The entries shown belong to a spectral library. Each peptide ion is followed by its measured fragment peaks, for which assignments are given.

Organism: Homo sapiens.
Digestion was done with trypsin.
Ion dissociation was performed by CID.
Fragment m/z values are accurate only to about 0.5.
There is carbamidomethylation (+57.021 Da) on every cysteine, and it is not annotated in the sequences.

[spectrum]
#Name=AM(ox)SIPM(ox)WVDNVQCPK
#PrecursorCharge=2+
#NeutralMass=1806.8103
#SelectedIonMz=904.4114
mz | Height | Ion
:--- | :--- | :---
1389.76 | 100 | y(11)
695.53 | 57 | y(11)++
1390.78 | 49 | y(11) isotope
401.24 | 16 | b(4)-H2O
860.50 | 15 | y(7)
886.64 | 14 | 
1207.56 | 13 | 
872.37 | 10 | 
873.06 | 9 | 
1145.65 | 9 | y(9)
745.48 | 8 | y(6)
1325.72 | 8 | 
786.73 | 7 | 
959.61 | 7 | y(8)
602.45 | 6 | 
894.79 | 6 | 
663.60 | 6 | 
887.59 | 6 | 
885.60 | 6 | 
419.27 | 5 | b(4)
861.45 | 5 | y(7) isotope
1146.61 | 5 | y(9) isotope
645.29 | 5 | b(6)-H2O
839.63 | 4 | 
974.50 | 4 | 
846.02 | 4 | 
751.89 | 4 | 
532.30 | 4 | y(4)
785.81 | 4 | 
1589.95 | 4 | y(13)
1326.79 | 4 | 
882.23 | 4 | 
846.67 | 4 | 
373.15 | 4 | 
1189.65 | 4 | 
840.60 | 3 | 
404.25 | 3 | y(3)
773.65 | 3 | 
790.62 | 3 | 
1351.99 | 3 | 
883.17 | 3 | 
831.42 | 3 | b(7)-H2O
288.09 | 3 | 
1547.34 | 3 | 
863.80 | 3 | 
715.55 | 3 | 
1404.75 | 3 | b(12)
1372.74 | 3 | y(11)-NH3
895.61 | 3 | 
777.72 | 3 | 
893.48 | 3 | 
774.66 | 3 | 
1405.81 | 3 | b(12) isotope
960.58 | 3 | y(8) isotope
791.55 | 3 | 
975.53 | 3 | 
391.35 | 3 | a(4)
916.81 | 3 | 
1565.84 | 3 | 
864.66 | 3 | 
892.65 | 3 | 
1120.78 | 3 | 
890.11 | 3 | 
1074.61 | 3 | 
Confidence: 99%

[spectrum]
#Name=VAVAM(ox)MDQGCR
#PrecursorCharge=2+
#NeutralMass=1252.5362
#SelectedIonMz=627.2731
mz | Height | Ion
:--- | :--- | :---
542.10 | 100 | y(9)++
609.44 | 60 | 
595.54 | 53 | 
542.91 | 45 | 
984.46 | 42 | y(8)
596.41 | 38 | 
608.46 | 37 | 
610.43 | 37 | 
688.38 | 33 | 
617.62 | 33 | 
594.73 | 32 | 
766.37 | 30 | y(6)
520.35 | 27 | y(4)
852.70 | 25 | 
913.42 | 23 | y(7)
616.62 | 21 | 
586.49 | 21 | 
555.42 | 21 | 
582.45 | 20 | 
985.42 | 20 | y(8) isotope
392.24 | 20 | y(3)
591.42 | 20 | a(6)
492.80 | 17 | y(8)++
581.57 | 16 | 
583.44 | 16 | 
618.57 | 16 | 
734.43 | 16 | b(7)
788.18 | 15 | 
862.55 | 15 | b(8)
635.42 | 15 | y(5)
611.49 | 15 | 
585.70 | 15 | 
592.27 | 14 | 
614.51 | 14 | 
914.43 | 14 | y(7) isotope
689.41 | 13 | 
533.07 | 13 | 
577.58 | 13 | 
580.68 | 13 | 
597.57 | 13 | 
612.56 | 12 | 
568.40 | 12 | 
587.62 | 11 | 
545.16 | 11 | 
566.46 | 10 | 
488.34 | 10 | b(5)
554.44 | 10 | 
605.79 | 10 | 
590.55 | 10 | 
344.82 | 10 | 
767.38 | 10 | y(6) isotope
593.49 | 10 | 
1079.49 | 10 | b(10)
749.44 | 10 | 
615.33 | 9 | 
604.18 | 9 | 
270.25 | 9 | b(3)
510.48 | 9 | 
604.88 | 9 | 
578.47 | 9 | 
726.62 | 9 | 
599.64 | 9 | 
535.20 | 9 | 
521.37 | 9 | y(4) isotope
Confidence: 99%